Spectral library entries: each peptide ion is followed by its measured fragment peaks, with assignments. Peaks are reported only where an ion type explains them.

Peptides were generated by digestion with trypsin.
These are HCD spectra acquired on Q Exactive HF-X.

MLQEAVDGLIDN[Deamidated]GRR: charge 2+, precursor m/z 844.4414
-----
101.073:0.20 = Q immonium
112.089:0.06 = R-NH3 immonium
175.122:0.51 = y_1
217.140:0.21 = a_2
242.154:0.09 = int. LQ
245.136:0.10 = b_2
258.113:0.16 = int. QE
329.150:0.21 = int. QEA
373.195:0.28 = b_3
388.247:1.00 = y_3
442.244:0.05 = y_8-H2O++
451.255:0.44 = y_8++
485.265:0.76 = y_4-H2O
502.237:0.13 = b_4
503.276:0.66 = y_4
573.278:0.39 = b_5
593.821:0.19 = y_11++
600.288:0.06 = y_5-H2O
618.306:0.06 = y_5
672.346:0.29 = b_6
713.365:0.11 = y_13-H2O++
722.375:0.14 = y_13++
787.378:0.38 = b_7
835.435:0.42 = precursor-H2O++
883.487:0.30 = y_8-H2O
884.476:0.19 = y_8-NH3
901.501:0.61 = y_8
957.485:0.18 = b_9
998.521:0.08 = y_9-H2O
999.499:0.11 = y_9-NH3
1016.525:0.05 = y_9
1070.567:0.08 = b_10
1097.595:0.05 = y_10-H2O
1098.573:0.07 = y_10-NH3
1169.614:0.10 = y_11-NH3
1185.607:0.11 = b_11
1300.638:0.07 = b_12
1513.742:0.05 = b_14
-----
Conf.: 99%

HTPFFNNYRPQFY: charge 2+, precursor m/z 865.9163
-----
110.073:0.45 = H immonium
120.083:0.05 = F immonium
136.078:0.02 = Y immonium
211.122:0.18 = a_2
217.137:0.05 = int. PF-CO
221.107:0.03 = b_2-H2O
226.122:0.04 = int. PQ
239.117:1.00 = b_2
245.132:0.04 = int. PF
329.152:0.02 = y_2
554.269:0.05 = y_4
710.372:0.03 = y_5
746.865:0.07 = y_11++
797.388:0.04 = y_12++
856.914:0.42 = precursor-H2O++
873.437:0.03 = y_6
987.482:0.03 = y_7
1101.524:0.06 = y_8
1248.597:0.07 = y_9
1395.675:0.04 = y_10
1475.692:0.02 = y_11-NH3
1492.724:0.56 = y_11
1593.780:0.03 = y_12
-----
Conf.: 99%